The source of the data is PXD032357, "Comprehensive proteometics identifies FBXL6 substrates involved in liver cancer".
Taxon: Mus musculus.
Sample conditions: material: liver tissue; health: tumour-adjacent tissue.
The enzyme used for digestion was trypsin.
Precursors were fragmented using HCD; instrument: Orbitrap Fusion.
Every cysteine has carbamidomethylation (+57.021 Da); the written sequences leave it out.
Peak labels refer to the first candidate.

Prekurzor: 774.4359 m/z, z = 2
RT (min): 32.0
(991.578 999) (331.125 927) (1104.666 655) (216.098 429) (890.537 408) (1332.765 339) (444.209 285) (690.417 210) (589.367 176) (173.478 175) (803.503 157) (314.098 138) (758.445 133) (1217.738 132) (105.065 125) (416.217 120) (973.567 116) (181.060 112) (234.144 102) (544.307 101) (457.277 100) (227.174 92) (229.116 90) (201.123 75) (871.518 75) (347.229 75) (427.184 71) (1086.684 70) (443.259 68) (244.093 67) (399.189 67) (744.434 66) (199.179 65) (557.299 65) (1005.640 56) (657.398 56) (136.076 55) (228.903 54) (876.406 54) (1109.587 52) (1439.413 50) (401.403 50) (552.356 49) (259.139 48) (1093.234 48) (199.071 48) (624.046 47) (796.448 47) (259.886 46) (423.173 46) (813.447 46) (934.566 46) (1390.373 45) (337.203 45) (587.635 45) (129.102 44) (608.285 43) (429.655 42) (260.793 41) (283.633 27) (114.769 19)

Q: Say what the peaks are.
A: [(234.144, "y2"), (347.229, "y3"), (589.367, "y4"), (690.417, "y5"), (803.503, "y6"), (890.537, "y7"), (991.578, "y8"), (1104.666, "y9"), (1217.738, "y10"), (1332.765, "y11"), (216.098, "b2"), (331.125, "b3"), (444.209, "b4"), (557.299, "b5"), (129.102, "y1-H2O"), (973.567, "y8-H2O"), (199.071, "b2-NH3"), (314.098, "b3-NH3"), (427.184, "b4-NH3"), (416.217, "a4"), (199.179, "int. LL-CO"), (201.123, "int. SL"), (227.174, "int. LL"), (229.116, "int. DL"), (244.093, "int. QD"), (443.259, "int. K[GG]LS"), (457.277, "int. LTK[GG]"), (544.307, "int. SLTK[GG]")]

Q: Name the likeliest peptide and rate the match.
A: SQDLLTSLTK[GG]LSK - 99%

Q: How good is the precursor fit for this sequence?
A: Error in ppm: +0.4 (calculated m/z 774.4356).

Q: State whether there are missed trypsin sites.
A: Missed sites: 0.

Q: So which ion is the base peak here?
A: What appears at m/z 991.578 is y8, namely the last 8 residues (TSLTKLSK), charge 1+.